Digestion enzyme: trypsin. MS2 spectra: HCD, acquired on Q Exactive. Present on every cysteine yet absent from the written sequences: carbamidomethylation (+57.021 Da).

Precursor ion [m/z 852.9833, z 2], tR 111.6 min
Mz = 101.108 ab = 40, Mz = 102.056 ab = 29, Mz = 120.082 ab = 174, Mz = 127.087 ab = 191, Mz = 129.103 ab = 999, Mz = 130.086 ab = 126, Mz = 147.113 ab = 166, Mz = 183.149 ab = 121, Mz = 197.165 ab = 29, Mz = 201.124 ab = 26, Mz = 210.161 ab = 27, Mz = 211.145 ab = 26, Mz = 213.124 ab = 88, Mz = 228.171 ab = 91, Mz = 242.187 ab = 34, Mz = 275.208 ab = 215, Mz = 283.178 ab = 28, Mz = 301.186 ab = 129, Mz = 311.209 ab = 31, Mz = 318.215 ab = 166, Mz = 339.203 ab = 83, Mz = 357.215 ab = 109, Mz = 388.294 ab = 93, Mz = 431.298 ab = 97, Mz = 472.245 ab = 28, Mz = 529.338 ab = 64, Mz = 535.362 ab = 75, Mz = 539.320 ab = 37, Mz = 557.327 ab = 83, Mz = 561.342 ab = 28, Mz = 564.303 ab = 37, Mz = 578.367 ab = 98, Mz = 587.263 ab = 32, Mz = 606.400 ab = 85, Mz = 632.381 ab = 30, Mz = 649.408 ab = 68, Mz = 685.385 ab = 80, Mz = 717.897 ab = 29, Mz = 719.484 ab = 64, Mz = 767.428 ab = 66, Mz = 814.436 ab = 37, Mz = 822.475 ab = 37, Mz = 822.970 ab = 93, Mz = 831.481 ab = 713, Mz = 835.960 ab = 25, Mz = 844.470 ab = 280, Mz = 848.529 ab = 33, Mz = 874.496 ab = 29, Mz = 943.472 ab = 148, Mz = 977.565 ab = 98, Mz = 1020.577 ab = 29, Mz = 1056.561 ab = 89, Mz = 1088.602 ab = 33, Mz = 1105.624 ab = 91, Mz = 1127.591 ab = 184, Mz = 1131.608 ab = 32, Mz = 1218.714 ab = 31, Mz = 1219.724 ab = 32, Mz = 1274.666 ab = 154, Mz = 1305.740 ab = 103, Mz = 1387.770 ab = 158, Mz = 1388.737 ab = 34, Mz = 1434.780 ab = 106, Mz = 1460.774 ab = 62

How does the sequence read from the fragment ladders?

A precursor at m/z 852.9833 with charge 2+ means a neutral mass of 1703.952 Da.

y ladder, read from the C-terminal end, beginning with water plus a proton (19.018):
y1 147.113: +128.095 = K
y2 318.215: +171.102 = K(+43.01)
y3 431.298: +113.083 = L/I
y4 578.367: +147.069 = F
y5 649.408: +71.041 = A
y(n) 1020.577: +371.169 = a gap that this step does not resolve
MH+ exceeds the last y ion by 684.38, corresponding to a gap that this step does not resolve

b ladder as read from the N-terminus, with a proton (1.007) as the base:
b2 228.171: +227.164 = perhaps K + V (order unknown)
b3 357.215: +129.044 = E
b5 557.327: +200.112 = perhaps L/I + S, or T + V (order unknown)
b6 685.385: +128.058 = Q
b7 814.436: +129.051 = E
b8 943.472: +129.036 = E
b9 1056.561: +113.089 = L/I
b10 1127.591: +71.030 = A
b11 1274.666: +147.075 = F
The last b ion falls 412.28 short of MH+ minus water, which corresponds to a gap that this step does not resolve

Partial sequence: <gap 227.164>E<gap 200.112>QEELAFLK(+43.01)K. L is written for L/I.

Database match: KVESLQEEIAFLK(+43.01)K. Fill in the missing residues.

KV accounts for the 227.164 gap (calc. 227.163).
SL accounts for the 200.112 gap (calc. 200.116).
Its calculated mass is 1703.946 Da, and the precursor gives 1703.952.

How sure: probable
Peaks accounted for: 101.108 a1 | 102.056 imm(E) | 120.082 imm(F) | 129.103 y1-H2O | 130.086 y1-NH3 | 147.113 y1 | 201.124 SL internal | 210.161 b2-H2O | 211.145 b2-NH3 | 228.171 b2 | 301.186 y2-NH3 | 318.215 y2 | 339.203 b3-H2O | 357.215 b3 | 431.298 y3 | 472.245 b8 2+ | 529.338 a5 | 539.320 b5-H2O | 557.327 b5 | 561.342 y4-NH3 | 564.303 b10 2+ | 578.367 y4 | 632.381 y5-NH3 | 649.408 y5 | 685.385 b6 | 814.436 b7 | 844.470 p-NH3 2+ | 874.496 y7-NH3 | 943.472 b8 | 1020.577 y8 | 1056.561 b9 | 1127.591 b10 | 1131.608 y9-NH3 | 1274.666 b11 | 1387.770 b12 | 1460.774 y12-NH3